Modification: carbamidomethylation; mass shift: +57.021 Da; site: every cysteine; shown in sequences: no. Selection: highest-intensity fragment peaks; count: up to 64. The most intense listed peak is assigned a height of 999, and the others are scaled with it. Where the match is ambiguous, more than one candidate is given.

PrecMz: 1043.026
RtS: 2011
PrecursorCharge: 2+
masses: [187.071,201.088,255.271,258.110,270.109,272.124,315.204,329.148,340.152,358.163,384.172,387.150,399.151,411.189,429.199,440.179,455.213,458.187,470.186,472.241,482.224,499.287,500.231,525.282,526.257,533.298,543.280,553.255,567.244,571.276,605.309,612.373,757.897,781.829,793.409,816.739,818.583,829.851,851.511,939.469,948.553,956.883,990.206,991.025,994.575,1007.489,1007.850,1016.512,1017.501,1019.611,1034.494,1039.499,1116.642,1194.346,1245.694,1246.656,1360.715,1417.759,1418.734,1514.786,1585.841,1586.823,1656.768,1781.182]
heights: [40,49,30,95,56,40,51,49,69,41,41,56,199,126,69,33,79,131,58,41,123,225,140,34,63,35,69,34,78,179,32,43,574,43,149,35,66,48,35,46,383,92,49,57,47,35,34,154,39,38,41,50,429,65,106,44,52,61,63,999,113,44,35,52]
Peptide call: ELDAAAPGDEPAPPAALPSPAK [99%]
PTMs: none
Bond coverage: 12 of 21
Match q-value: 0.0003
Measured neutral mass: 2084.037 Da
Matched peaks: {"187.071": "internal DA", "258.110": "internal DAA", "270.109": "internal PGD", "315.204": "y3", "329.148": "internal DAAA", "340.152": "b3-H2O", "358.163": "b3", "399.151": "internal PGDE", "411.189": "b4-H2O", "429.199": "b4", "472.241": "a5", "482.224": "b5-H2O", "499.287": "y5", "500.231": "b5", "543.280": "a6", "553.255": "b6-H2O", "567.244": "internal PGDEPA", "571.276": "b6", "612.373": "y6", "757.897": "y16++", "793.409": "y17++", "851.511": "y9", "948.553": "y10", "1116.642": "y12", "1245.694": "y13", "1360.715": "y14", "1514.786": "y16", "1585.841": "y17"}

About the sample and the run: Digestion enzyme: trypsin. Mass spectrometer: LTQ Orbitrap Elite. Fragmentation method: HCD.